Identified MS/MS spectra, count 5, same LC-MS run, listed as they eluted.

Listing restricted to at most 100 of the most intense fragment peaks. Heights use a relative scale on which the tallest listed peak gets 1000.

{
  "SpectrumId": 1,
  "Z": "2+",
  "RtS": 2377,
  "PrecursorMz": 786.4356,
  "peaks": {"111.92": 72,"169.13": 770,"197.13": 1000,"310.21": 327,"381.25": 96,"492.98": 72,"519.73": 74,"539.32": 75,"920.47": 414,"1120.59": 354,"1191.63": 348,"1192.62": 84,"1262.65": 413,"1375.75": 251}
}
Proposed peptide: PVIAASITTNDASAIK (confidence 0.90)
Mods: none
Elemental formula: C68H118N18O24
Calculated mass: 1570.8566 Da
Protein match: 13 kDa ribonucleoprotein-associated protein (SNU13, P39990)
Position in protein: 96-111
Interpreted peaks:
169.13	a_2
197.13	b_2
310.21	b_3
381.25	b_4
539.32	b_6
920.47	y_9
1120.59	y_11
1191.63	y_12
1262.65	y_13
1375.75	y_14

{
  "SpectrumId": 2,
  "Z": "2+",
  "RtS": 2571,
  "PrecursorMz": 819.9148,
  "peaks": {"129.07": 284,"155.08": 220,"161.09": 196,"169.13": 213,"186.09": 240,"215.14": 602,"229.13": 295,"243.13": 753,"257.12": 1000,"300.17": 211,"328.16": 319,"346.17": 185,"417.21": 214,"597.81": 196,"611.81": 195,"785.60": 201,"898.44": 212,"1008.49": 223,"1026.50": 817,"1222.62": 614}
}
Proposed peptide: EILSGFHNAGPVAGAGAA (confidence 0.90)
Mods: none
Elemental formula: C72H111N21O23
Calculated mass: 1637.8162 Da
Protein match: Large ribosomal subunit protein P1B (RPP1B, P10622)
Position in protein: 55-72
Interpreted peaks:
129.07	internal-AG
155.08	internal-GP
161.09	y_2
186.09	internal-NA
215.14	a_2
243.13	b_2
257.12	internal-AGAG
346.17	y_5
417.21	y_6
611.81	b_12^2
898.44	b_8
1008.49	b_10-H2O
1026.50	b_10
1222.62	b_12

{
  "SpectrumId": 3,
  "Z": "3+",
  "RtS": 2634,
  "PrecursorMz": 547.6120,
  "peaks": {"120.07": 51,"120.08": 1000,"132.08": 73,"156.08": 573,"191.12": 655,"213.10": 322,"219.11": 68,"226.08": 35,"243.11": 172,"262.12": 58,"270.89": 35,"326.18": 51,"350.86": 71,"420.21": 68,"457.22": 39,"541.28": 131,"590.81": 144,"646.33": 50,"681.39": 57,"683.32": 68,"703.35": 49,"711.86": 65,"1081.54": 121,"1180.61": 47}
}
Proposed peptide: AFNQVEIRPEMLGH (confidence 0.99)
Mods: none
Elemental formula: C72H113N21O21S
Calculated mass: 1639.8141 Da
Protein match: Small ribosomal subunit protein uS19 (RPS15, Q01855)
Position in protein: 101-114
Interpreted peaks:
120.08	immonium F
156.08	y_1
191.12	a_2
213.10	y_2
219.11	b_2
243.11	internal-NQ
262.12	internal-FN
326.18	y_3
420.21	y_7^2
457.22	y_4
541.28	y_9^2
590.81	y_10^2
646.33	y_11-NH3^2
683.32	y_6
703.35	y_12-NH3^2
711.86	y_12^2
1081.54	y_9
1180.61	y_10

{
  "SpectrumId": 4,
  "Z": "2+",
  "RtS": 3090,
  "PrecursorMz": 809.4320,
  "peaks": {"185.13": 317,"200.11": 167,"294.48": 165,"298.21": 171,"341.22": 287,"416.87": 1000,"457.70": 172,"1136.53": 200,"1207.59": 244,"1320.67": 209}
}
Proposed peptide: ALILADSEIEISSEK (confidence 0.90)
Mods: none
Elemental formula: C70H120N16O27
Calculated mass: 1616.8509 Da
Protein match: Large ribosomal subunit protein P1A (RPP1A, P05318)
Position in protein: 11-25
Interpreted peaks:
185.13	b_2
298.21	b_3
1136.53	y_10
1207.59	y_11
1320.67	y_12

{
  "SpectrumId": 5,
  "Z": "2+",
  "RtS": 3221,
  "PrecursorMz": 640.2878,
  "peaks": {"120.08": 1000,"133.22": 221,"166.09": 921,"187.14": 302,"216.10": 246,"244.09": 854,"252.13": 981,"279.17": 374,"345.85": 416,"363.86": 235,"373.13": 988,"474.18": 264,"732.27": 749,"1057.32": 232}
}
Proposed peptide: NEETEEPATIF (confidence 0.99)
Mods: none
Elemental formula: C55H82N12O23
Calculated mass: 1278.5616 Da
Protein match: Nuclear localization sequence-binding protein (NSR1, P27476)
Position in protein: 161-171
Interpreted peaks:
120.08	immonium F
166.09	y_1
216.10	a_2
244.09	b_2
279.17	y_2
373.13	b_3
474.18	b_4
732.27	b_6

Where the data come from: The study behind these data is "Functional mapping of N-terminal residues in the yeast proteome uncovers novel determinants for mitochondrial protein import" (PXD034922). Derived from Saccharomyces cerevisiae. IgG affinity purification of protein A-tagged NAT subunits with ribosomes; overnight trypsin digestion; nanoLC C18 50 cm column, 98 min gradient; Q Exactive Plus, positive mode, Top20 data-dependent HCD. Sample conditions: strain: BY4741; material: cells; genotype: NAT3-protein A tagged; treatment: bait Nat3p (NatB); extract: IgG affinity purification of translating ribosomes (sel-TRAP). Cleavage enzyme: trypsin. For these spectra the fragmentation method was HCD.